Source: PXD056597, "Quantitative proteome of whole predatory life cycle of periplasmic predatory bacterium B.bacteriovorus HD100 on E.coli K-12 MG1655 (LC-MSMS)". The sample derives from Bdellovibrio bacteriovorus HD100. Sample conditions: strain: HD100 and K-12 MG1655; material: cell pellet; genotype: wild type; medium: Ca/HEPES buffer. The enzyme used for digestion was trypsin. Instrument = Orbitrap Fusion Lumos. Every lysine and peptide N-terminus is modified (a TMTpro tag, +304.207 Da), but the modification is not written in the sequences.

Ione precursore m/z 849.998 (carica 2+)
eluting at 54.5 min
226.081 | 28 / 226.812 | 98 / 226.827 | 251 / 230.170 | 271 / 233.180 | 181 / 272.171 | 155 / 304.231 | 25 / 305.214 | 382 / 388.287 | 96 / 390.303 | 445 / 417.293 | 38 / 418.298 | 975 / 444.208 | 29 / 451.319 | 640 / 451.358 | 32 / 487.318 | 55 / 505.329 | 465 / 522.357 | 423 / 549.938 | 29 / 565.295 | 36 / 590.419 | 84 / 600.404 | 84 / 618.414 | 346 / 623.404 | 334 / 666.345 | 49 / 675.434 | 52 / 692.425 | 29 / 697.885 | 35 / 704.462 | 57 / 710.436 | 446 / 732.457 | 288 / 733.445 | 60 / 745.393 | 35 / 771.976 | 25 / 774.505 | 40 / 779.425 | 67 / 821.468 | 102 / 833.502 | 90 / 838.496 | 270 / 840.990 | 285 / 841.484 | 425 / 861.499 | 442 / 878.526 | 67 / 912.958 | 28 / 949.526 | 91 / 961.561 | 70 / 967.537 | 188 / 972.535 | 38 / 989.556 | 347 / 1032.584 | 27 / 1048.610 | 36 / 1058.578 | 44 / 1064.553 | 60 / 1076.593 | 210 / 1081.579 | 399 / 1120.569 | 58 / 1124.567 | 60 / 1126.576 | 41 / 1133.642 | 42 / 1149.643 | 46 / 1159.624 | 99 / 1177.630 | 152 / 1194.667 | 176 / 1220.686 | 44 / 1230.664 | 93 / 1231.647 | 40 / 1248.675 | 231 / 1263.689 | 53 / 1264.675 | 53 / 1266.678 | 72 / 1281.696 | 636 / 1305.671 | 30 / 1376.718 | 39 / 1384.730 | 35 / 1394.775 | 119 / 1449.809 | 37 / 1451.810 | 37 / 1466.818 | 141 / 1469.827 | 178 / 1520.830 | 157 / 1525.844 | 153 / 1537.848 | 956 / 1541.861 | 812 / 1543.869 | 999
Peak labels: 451.32 y1 +K; 522.36 y2 +A; 623.40 y3 +T; 710.44 y4 +S; 838.50 y5 +Q; 967.54 y6 +E; 1081.58 y7 +N; 1194.67 y8 +L; 1281.70 y9 +S; 418.30 b1 +I; 505.33 b2 +S; 618.41 b3 +L; 732.46 b4 +N; 861.50 b5 +E; 989.56 b6 +Q; 1076.59 b7 +S; 1177.63 b8 +T; 1248.68 b9 +A; 692.43 y4-H2O; 821.47 y5-NH3; 949.53 y6-H2O; 1064.55 y7-NH3; 1263.69 y9-H2O; 1264.68 y9-NH3; 487.32 b2-H2O; 600.40 b3-H2O; 972.54 b6-NH3; 1058.58 b7-H2O; 1159.62 b8-H2O; 1230.66 b9-H2O; 1231.65 b9-NH3; 390.30 a1; 590.42 a3; 704.46 a4; 833.50 a5; 961.56 a6; 1149.64 a8; 1220.69 a9; 840.99 precursor-H2O²⁺; 841.48 precursor-NH3²⁺; 444.21 internal SLNE; 305.21 tag ion
First choice: ISLNEQSTAK
Reliability: near certain, 99%
Modifications: only the fixed ones; Formula: C61[13C]14H129N15[15N]4O24; Calculated monoisotopic mass: 1697.9809 Da; Matched intensity: 63%; Bond coverage: 9 of 9; Source protein: Uncharacterized protein (Bd0161, Q6MRC7); Measured neutral mass: 1697.981 Da; Residues the ladder does not order: none